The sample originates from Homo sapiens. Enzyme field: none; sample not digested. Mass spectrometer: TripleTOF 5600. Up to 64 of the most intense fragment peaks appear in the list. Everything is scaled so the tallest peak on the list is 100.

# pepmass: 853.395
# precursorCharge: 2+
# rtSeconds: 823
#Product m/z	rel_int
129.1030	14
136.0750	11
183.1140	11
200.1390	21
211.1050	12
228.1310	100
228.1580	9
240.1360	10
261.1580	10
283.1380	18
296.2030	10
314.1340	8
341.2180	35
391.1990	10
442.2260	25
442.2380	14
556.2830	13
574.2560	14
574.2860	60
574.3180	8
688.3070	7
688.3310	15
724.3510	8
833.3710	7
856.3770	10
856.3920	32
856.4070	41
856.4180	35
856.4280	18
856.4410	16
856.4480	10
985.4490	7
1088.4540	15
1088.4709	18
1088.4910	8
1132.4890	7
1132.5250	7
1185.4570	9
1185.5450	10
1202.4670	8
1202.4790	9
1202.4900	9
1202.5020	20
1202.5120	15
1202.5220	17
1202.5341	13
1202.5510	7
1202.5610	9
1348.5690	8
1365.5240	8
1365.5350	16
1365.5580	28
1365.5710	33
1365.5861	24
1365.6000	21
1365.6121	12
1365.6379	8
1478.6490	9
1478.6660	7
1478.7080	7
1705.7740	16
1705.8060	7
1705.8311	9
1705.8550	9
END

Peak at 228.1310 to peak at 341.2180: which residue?
It works out to 113.0870, which fits leucine or isoleucine (L/I) (residue mass 113.0841).

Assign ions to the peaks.
y2 +KN 261.1580; y5 +PSE 574.2860; y6 +N 688.3310; y8 +PA 856.4180; y9 +E 985.4490; y10 +C 1088.4709; y11 +N 1202.5120; y12 +Y 1365.5710; y13 +I 1478.6660; b2 +IN 228.1310; b3 +I 341.2180; b10 1132.5250; y5-H2O 556.2830; y12-NH3 1348.5690; b2-NH3 211.1050; a2 200.1390; internal PSE 314.1340; internal NIY 391.1990; imm(Y) 136.0750

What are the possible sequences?
INIYNCEPANPSEKN
Assignment confidence: 0.99

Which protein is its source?
B-lymphocyte antigen CD20 (MS4A1, P11836), residues 162 to 176.

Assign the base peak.
Ion b2 is the peak at m/z 228.1310: the first 2 residues (IN), charge 1+.

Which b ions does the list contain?
b2, b3 and b10.

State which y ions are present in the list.
y2, y5, y6, y8, y9, y10, y11, y12 and y13.